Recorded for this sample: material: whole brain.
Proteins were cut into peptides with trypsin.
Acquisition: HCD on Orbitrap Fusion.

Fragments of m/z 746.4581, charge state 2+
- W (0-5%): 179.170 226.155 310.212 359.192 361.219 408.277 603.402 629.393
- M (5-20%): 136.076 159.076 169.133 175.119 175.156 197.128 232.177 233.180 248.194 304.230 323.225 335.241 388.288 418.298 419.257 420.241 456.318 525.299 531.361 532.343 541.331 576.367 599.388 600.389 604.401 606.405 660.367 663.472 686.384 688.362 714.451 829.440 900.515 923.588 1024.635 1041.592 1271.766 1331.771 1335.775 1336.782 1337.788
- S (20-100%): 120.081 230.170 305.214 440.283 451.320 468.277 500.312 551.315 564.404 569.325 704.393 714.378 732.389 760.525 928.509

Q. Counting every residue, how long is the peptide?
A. Residue count: 7.

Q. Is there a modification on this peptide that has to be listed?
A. Yes, a TMTpro tag on the N-terminus and a TMTpro tag on K7.

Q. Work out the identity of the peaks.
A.
m/z 451.320: y1 +K(tmtpro)
m/z 564.404: y2 +L
m/z 663.472: y3 +V
m/z 760.525: y4 +P
m/z 923.588: y5 +Y
m/z 1024.635: y6 +T
m/z 468.277: b1 +(tmtpro)-Y
m/z 569.325: b2 +T
m/z 732.389: b3 +Y
m/z 829.440: b4 +P
m/z 928.509: b5 +V
m/z 1041.592: b6 +L
m/z 551.315: b2-H2O
m/z 714.378: b3-H2O
m/z 440.283: a1
m/z 541.331: a2
m/z 704.393: a3
m/z 900.515: a5
m/z 169.133: int. PV-CO
m/z 197.128: int. PV
m/z 310.212: int. PVL
m/z 136.076: imm(Y)
m/z 305.214: intact tag

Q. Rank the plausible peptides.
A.
1) (tmtpro)-YTYPVLK(tmtpro) | 99%

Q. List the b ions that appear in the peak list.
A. b1, b2, b3, b4, b5 and b6.

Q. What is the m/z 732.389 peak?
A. Ion: b3. m/z: 732.389. Corresponds to the first 3 residues (YTY), charge 1+.

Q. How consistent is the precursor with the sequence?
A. Against the calculated m/z of 746.4570, the error is +1.5 ppm.

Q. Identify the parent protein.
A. A-type potassium channel modulatory protein KCNIP1 (Kcnip1, Q8R426), residues 172 to 178.